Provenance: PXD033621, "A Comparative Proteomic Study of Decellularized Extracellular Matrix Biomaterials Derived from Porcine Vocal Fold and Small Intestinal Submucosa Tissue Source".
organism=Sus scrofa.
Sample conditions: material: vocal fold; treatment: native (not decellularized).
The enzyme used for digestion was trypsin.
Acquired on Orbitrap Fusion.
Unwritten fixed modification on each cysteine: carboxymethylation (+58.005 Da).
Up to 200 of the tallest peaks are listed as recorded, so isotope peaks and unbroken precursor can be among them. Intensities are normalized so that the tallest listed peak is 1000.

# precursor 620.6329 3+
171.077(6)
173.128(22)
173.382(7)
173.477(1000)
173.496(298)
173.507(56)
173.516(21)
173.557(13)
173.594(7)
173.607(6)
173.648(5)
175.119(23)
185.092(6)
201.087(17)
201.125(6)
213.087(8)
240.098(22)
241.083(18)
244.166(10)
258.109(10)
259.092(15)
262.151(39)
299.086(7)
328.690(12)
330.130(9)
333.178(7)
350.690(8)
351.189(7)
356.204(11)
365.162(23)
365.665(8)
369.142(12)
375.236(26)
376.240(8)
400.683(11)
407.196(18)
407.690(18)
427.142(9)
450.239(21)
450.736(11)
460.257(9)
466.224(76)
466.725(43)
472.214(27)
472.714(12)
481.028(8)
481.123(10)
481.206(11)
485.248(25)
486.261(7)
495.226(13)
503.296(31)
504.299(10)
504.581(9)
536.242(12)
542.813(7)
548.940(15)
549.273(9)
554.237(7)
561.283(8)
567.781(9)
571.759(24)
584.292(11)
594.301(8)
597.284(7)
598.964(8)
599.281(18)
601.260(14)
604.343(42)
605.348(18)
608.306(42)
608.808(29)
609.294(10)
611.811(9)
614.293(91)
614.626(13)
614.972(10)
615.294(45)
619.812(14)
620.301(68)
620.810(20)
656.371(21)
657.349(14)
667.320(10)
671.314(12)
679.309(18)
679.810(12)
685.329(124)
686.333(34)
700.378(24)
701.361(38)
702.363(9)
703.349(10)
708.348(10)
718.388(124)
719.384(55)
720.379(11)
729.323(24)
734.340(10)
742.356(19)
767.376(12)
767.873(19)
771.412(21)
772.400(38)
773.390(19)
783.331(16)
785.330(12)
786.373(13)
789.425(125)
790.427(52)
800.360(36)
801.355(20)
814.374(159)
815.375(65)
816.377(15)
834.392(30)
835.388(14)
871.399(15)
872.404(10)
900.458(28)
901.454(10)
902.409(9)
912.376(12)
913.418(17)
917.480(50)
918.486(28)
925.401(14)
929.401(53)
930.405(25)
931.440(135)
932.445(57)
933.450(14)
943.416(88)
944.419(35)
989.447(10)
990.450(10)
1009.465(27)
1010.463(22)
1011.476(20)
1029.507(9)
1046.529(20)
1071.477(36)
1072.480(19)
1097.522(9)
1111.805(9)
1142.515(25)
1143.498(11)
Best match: RQAEEAEEQANTQLSR 99%
Formula: C73H122N26O31
Monoisotopic mass: 1858.8769 Da
Error: -0.0 ppm
Intensity explained: 38%
Backbone bonds with an ion: 13 of 15
Fragment annotation: 814.374 b7; 789.425 y7; 685.329 b6; 718.388 y6; 614.293 b5; 943.416 b8; 815.375 b7 isotope; 790.427 y7 isotope; 917.480 y8; 615.294 b5 isotope; 604.343 y5; 262.151 y2; 701.361 y6-NH3; 772.400 y7-NH3; 1071.477 b9; 944.419 b8 isotope; 686.333 b6 isotope; 503.296 y4; 834.392 b15-H2O++; 900.458 y8-NH3; 918.486 y8 isotope; 472.214 b8++; 375.236 y3; 485.248 b4; 1142.515 b10; 700.378 y6-H2O; 571.759 b10++; 175.119 y1; 771.412 y7-H2O; 450.239 y8-H2O++; 1046.529 y9; 1072.480 b9 isotope; 407.690 b7++; 679.309 b12++; 605.348 y5 isotope; 816.377 b7 2nd isotope; 925.401 b8-H2O; 786.373 a7; 472.714 b8++ isotope; 536.242 b9++; 679.810 b12++ isotope; 356.204 b3; 450.736 y8-H2O++ isotope; 901.454 y8-NH3 isotope; 667.320 b6-H2O; 504.299 y4 isotope; 1029.507 y9-NH3; 330.130 internal-AEE; 702.363 y6-NH3 isotope; 350.690 y6-H2O++; 376.240 y3 isotope; 351.189 y6-H2O++ isotope